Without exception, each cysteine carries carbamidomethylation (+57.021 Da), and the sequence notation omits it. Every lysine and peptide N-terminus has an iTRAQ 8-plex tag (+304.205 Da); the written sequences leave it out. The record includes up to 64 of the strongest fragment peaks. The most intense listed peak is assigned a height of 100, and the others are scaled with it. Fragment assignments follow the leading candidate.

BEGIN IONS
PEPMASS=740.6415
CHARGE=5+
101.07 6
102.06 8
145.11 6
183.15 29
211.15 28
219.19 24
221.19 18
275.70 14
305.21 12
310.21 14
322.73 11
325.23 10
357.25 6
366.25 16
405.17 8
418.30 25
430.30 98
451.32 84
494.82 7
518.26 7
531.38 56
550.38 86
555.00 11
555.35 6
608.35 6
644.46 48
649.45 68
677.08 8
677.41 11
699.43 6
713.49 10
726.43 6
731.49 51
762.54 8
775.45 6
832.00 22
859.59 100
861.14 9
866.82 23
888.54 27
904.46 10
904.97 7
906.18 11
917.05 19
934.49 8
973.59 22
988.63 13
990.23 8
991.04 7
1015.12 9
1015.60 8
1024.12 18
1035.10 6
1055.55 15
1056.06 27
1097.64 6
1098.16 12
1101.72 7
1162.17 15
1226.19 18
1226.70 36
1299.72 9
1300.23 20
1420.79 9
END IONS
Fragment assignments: 101.07 [immonium Q], 102.06 [immonium E], 183.15 [int(PI-CO)], 211.15 [int(PI)], 275.70 [y2^2+], 305.21 [tag ion], 310.21 [int(PIV)], 325.23 [y3^2+], 405.17 [int(FEQ)], 418.30 [b1], 430.30 [y5^2+], 451.32 [y1], 494.82 [y6^2+], 518.26 [int(EQFL)], 531.38 [b2], 550.38 [y2], 644.46 [b3], 649.45 [y3], 713.49 [b4-H2O], 731.49 [b4], 762.54 [y4], 832.00 [b10^2+], 859.59 [y5], 888.54 [b11^2+], 917.05 [b12^2+], 973.59 [b13^2+], 988.63 [y6], 990.23 [y21^3+], 1015.12 [b14-H2O^2+], 1015.60 [b14-NH3^2+], 1024.12 [b14^2+], 1097.64 [b15^2+], 1101.72 [y7], 1162.17 [b16^2+], 1226.19 [b17^2+], 1226.70 [b17^2+ isotope], 1299.72 [b18^2+], 1420.79 [b20^2+]
Peptide: LLLSPSGEEKLGLTFEQFLEPIVVK 99%
PTMs: only the fixed ones | Formula: C152[13C]21H284N37[15N]3O47 | Mass error: +0.9 ppm | Matched intensity: 78% | Protein match: Exportin-7/Ran-binding protein 17 TPR repeats domain-containing protein (PTTT1_LOCUS28827, A0A8J9S8K8) | Location: 110-134 | Measured neutral mass: 3698.171 Da

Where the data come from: In terms of species, the sample is from Phaeodactylum tricornutum. Conditions of this sample: material: cells. The proteins were cleaved with trypsin. MS used: LTQ Orbitrap Velos.